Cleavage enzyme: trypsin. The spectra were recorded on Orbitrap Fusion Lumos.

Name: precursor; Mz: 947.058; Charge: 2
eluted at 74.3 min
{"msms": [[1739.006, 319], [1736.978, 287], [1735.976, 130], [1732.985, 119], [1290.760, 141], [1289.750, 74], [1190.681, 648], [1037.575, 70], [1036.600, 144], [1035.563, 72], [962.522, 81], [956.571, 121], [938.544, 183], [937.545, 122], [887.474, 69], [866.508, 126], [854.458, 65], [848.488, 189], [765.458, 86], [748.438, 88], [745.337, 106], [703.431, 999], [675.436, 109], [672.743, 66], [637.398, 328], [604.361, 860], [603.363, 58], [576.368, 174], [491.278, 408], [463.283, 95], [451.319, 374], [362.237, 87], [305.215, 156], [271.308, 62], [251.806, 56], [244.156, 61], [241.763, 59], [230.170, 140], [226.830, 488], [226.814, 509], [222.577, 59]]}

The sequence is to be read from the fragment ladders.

Precursor m/z = 947.058, charge = 2+, neutral mass = 1892.101 Da.

Take water plus a proton (19.018) as the start and read the y series from the C-terminus:
y1 451.319: +432.301 = K(+304.21)
y2 637.398: +186.079 = W
y3 765.458: +128.060 = Q
y4 866.508: +101.050 = T
y5 937.545: +71.037 = A
y6 1036.600: +99.055 = V
y8 1190.681: +154.081 = possibly G + P
y9 1289.750: +99.069 = V
From the final y ion to the whole peptide (MH+): 603.36 = possibly L/I + W, after taking off the terminal +304.21

The b ladder begins at 1.007 (a proton) and is read from the N-terminus:
b1 362.237: +361.230 = G with the terminal +304.21
b2 491.278: +129.041 = E
b3 604.361: +113.083 = L/I
b4 703.431: +99.070 = V
b(n) 956.571: +253.140 = possibly P + R

Together the steps give (+304.21)-GELV[154.081]VATQWK(+304.21), with each open stretch written as its mass. L = Leu or Ile.

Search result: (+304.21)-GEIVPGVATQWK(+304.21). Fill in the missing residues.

The gap of 154.081 is PG, calculated 154.074.
Peptide mass: 1892.102 Da (calculated).

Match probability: 99%
Peak identities:
  305.215 whole tag
  362.237 b1+
  451.319 y1+
  463.283 a2+
  491.278 b2+
  576.368 a3+
  604.361 b3+
  637.398 y2+
  675.436 a4+
  703.431 b4+
  748.438 y3-NH3+
  765.458 y3+
  848.488 y4-H2O+
  866.508 y4+
  937.545 y5+
  938.544 precursor-NH3++
  956.571 b7+
  1036.600 y6+
  1190.681 y8+
  1289.750 y9+